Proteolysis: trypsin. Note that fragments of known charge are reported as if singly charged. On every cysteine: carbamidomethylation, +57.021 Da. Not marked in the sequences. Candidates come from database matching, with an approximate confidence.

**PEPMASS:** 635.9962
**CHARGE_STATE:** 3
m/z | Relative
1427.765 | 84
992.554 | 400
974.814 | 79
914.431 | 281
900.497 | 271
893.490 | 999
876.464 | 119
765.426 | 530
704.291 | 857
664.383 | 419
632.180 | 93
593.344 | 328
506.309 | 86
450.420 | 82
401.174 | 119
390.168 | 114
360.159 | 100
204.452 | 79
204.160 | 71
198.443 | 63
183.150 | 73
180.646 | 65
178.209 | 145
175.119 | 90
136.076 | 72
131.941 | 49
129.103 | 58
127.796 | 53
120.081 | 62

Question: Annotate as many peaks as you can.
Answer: y1 (175.119), y4 (506.309), y5 (593.344), y6 (664.383), y7 (765.426), y8 (893.490), y9 (992.554), b3 (390.168), b6 (704.291), b8 (914.431), y8-NH3 (876.464), imm F (120.081)

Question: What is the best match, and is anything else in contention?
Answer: M(+15.99)ELGEQPLVQTASAIFR
Confidence: 99%

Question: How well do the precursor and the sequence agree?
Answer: Error +0.1 ppm vs. calculated m/z 635.9961.